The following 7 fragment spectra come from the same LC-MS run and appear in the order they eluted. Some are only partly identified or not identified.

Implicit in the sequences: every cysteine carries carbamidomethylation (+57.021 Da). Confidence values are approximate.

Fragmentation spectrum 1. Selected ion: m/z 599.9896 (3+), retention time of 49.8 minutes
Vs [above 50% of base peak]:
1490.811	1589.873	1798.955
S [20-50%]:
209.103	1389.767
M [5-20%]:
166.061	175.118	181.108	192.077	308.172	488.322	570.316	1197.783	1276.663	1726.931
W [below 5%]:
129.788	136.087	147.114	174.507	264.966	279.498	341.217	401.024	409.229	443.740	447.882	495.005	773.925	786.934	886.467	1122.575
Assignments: y1+ (175.118), y4+ (488.322), y8+ (886.467), y8++ (443.740), y10++ (570.316), y11+ (1276.663), y12+ (1389.767), y13+ (1490.811), y14+ (1589.873), y15+ (1726.931), b2+ (209.103), b3+ (308.172), y10-NH3+ (1122.575), y14-NH3++ (786.934), a2+ (181.108)
Call: AHVTLHPRPEGDVTLR
Posterior probability: 0.90
Next best: n/a

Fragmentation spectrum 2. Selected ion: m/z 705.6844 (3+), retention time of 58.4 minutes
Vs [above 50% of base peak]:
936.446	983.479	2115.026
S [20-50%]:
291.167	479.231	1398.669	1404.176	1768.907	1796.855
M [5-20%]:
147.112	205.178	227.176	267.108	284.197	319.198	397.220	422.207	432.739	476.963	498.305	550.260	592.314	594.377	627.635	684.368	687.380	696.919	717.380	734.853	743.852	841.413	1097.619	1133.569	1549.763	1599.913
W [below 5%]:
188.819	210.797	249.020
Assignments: y1+ (147.112), y3+ (319.198), y7+ (717.380), y9+ (983.479), b4+ (498.305), b6+ (684.368), b8+ (936.446), b12+ (1398.669), b15++ (841.413), b16+ (1796.855), b13-NH3++ (734.853), int(PVHES) (550.260)
Call: RLLDEGHDPVHESPVDTAK
Posterior probability: 0.90
Next best: n/a

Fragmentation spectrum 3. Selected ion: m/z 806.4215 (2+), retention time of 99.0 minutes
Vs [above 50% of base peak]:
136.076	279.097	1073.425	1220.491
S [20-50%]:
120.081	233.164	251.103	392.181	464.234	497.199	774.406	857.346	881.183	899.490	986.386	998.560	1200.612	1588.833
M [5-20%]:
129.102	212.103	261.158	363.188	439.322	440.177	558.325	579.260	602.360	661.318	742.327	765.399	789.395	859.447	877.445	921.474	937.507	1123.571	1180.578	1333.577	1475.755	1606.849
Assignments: y6+ (558.325), y11+ (899.490), y12+ (998.560), y1-H2O+ (129.102), b5-H2O+ (440.177), b6-H2O+ (497.199)
Call: [Acetyl]-AADGTGVVGGGAVGGPLSK
Posterior probability: 0.60
Next best: none of these 0.40
Probable co-eluting peptide: YDLFSEDYDTSEK/2 at m/z 806.34, with b2+ (279.097), y3+ (363.188), b3+ (392.181), y4+ (464.234), y5+ (579.260), y6+ (742.327), y9+ (1073.425), y10+ (1220.491), y11+ (1333.577)

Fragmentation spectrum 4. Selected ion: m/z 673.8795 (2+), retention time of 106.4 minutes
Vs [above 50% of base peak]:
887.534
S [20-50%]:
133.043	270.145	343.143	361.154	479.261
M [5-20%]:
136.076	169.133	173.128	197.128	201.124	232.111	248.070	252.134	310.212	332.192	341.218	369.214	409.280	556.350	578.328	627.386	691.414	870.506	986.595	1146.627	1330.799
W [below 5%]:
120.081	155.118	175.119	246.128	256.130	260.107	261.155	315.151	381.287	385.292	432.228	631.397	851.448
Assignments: y2+ (261.155), y3+ (332.192), y4+ (479.261), y5+ (578.328), y6+ (691.414), y8+ (887.534), y9+ (986.595), y10+ (1146.627), b2+ (201.124), b3+ (361.154), y8-NH3+ (870.506), b3-H2O+ (343.143), a2+ (173.128), int(VP-CO) (169.133), int(VP) (197.128), int(CV-CO) (232.111), int(SC) (248.070), int(CV) (260.107), int(PVL) (310.212), int(VPVL) (409.280), int(PVLVF) (556.350), int(PVLVFA) (627.386), imm F (120.081), imm C(cam) (133.043)
Call: LSCVPVLVFANK
Posterior probability: 0.99
Next best: n/a

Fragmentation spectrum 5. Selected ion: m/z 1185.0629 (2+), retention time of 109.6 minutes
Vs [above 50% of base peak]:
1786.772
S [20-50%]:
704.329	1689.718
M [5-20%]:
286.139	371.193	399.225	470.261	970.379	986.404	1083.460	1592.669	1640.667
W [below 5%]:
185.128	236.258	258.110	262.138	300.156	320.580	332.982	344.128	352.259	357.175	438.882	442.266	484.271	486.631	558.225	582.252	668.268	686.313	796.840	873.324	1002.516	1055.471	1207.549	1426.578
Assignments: y2+ (262.138), y6+ (704.329), y14+ (1592.669), y14++ (796.840), y15+ (1689.718), y16+ (1786.772), b2+ (185.128), b4+ (399.225), b5+ (470.261), y6-H2O+ (686.313), a5+ (442.266), int(VDA) (286.139), int(DAL) (300.156), int(PMD) (344.128), int(PMDVD) (558.225), int(PPPCES) (668.268)
Call: AIVDALPPPCESACALPMDVDK
Posterior probability: 0.90
Next best: n/a

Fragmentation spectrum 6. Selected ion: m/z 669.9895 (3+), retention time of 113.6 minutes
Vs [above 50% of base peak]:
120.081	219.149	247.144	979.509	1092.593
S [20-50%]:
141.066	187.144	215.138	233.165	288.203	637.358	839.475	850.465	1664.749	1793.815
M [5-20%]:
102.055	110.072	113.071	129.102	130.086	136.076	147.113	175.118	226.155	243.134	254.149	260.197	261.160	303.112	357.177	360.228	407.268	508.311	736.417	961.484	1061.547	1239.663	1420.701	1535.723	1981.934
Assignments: y1+ (175.118), y9+ (1061.547), y12+ (1420.701), y13+ (1535.723), y15+ (1793.815), b2+ (215.138), a2+ (187.144), imm E (102.055)
Call: TLEEDVMEAMGIQETRR
Posterior probability: 0.90
Next best: n/a
Probable co-eluting peptide: VFLENVETFIK/2 at m/z 669.87, with y1+ (147.113), b2+ (247.144), y2+ (260.197), b3+ (360.228), y4+ (508.311), y6+ (736.417), y7+ (850.465), y8+ (979.509), y9+ (1092.593), y10+ (1239.663)

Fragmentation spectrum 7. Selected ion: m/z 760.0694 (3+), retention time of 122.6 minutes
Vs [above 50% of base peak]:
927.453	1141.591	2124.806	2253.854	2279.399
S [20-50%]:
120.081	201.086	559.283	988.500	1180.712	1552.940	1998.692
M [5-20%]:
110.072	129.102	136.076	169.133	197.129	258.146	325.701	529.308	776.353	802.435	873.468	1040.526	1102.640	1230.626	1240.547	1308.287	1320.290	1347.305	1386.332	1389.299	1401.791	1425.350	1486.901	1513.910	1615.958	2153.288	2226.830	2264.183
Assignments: y5+ (529.308), y8+ (802.435), y9+ (873.468), y10+ (988.500), y12+ (1230.626), b2+ (201.086)
Call: EAVPVPVQEVEIDATTALSGPR
Posterior probability: 0.90
Next best: n/a
Probable co-eluting peptide: SRVTDPVGDIVSFMHSFEEK/3 at m/z 760.70, with b5+ (559.283), y6+ (776.353), b9+ (927.453), b10+ (1040.526)

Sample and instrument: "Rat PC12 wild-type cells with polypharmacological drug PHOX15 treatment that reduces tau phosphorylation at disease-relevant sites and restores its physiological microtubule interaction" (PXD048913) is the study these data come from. Species sampled: Rattus norvegicus. Peptides were produced with trypsin as the protease. Instrument for these spectra: Q Exactive.